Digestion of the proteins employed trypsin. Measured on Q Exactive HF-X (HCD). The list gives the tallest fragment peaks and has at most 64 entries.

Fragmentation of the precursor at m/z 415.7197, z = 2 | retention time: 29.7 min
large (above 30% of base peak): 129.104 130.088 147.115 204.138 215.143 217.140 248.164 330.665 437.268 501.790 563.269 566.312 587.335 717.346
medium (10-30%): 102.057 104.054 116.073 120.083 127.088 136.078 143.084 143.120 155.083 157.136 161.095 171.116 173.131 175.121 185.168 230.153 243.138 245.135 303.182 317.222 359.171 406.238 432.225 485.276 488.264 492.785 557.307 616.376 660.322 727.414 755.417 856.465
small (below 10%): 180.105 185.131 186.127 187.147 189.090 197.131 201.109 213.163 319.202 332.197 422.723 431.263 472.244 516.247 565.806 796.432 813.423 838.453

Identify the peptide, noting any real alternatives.
1) LGPMEQR	99%

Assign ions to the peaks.
175.121	y1
303.182	y2
432.225	y3
563.269	y4
660.322	y5
330.665	y5++
717.346	y6
171.116	b2
143.120	a2
102.057	Imm-E
104.054	Imm-M

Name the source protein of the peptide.
DNA topoisomerase (CNY62_01530, A0A1D2LZI6, Brochothrix thermosphacta), residues 390 to 396 (not unique: other genes encoding it, 1).